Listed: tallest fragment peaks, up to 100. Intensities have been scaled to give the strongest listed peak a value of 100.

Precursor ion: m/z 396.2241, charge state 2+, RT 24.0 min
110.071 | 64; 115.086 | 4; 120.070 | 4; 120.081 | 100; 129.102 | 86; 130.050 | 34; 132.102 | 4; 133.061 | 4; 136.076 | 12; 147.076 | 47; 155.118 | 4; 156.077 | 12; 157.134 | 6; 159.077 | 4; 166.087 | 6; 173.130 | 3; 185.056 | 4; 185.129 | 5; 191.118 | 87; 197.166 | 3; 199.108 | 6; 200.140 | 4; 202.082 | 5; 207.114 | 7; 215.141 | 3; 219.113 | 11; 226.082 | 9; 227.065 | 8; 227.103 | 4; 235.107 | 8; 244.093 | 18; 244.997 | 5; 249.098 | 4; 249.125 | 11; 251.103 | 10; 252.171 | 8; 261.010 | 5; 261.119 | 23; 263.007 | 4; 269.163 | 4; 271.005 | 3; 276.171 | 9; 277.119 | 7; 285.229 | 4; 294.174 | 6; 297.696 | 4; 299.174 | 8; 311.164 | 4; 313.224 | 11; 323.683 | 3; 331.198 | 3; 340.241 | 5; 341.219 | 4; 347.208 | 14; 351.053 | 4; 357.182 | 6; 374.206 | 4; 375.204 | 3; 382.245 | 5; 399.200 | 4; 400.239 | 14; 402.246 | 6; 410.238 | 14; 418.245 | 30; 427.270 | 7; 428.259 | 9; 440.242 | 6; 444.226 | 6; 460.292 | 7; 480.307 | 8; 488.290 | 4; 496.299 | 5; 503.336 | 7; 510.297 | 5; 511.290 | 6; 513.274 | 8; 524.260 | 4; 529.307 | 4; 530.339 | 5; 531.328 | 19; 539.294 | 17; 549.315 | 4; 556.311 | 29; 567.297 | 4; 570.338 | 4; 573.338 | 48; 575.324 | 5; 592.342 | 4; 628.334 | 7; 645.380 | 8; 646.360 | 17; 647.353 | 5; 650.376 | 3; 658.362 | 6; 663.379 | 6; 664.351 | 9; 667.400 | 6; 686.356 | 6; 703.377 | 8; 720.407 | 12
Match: AFKAINQ
Certainty: fairly confident
Calculated monoisotopic mass: 790.4337 Da; Error: -0.1 ppm; Backbone bonds with an ion: 6 of 6; Order not shown by the fragments: none
Matched peaks: 147.076 y1, 261.119 y2, 374.206 y3, 573.338 y5, 720.407 y6, 219.113 b2, 347.208 b3, 418.245 b4, 531.328 b5, 645.380 b6, 130.050 y1-NH3, 244.093 y2-NH3, 357.182 y3-NH3, 556.311 y5-NH3, 703.377 y6-NH3, 400.239 b4-H2O, 191.118 a2, 503.336 a5, 157.134 internal AI-CO, 185.129 internal AI, 200.140 internal KA, 276.171 internal FK, 299.174 internal AIN, 313.224 internal KAI, 460.292 internal FKAI, 120.081 immonium F

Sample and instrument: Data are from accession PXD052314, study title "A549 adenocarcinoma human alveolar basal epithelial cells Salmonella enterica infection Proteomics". The study covers Escherichia coli and Homo sapiens. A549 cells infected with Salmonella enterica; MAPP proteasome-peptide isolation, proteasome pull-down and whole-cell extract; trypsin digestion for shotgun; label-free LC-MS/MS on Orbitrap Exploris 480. Data were acquired on peptides that had not been treated with a protease. Which instrument and fragmentation? Orbitrap Exploris 480 and HCD.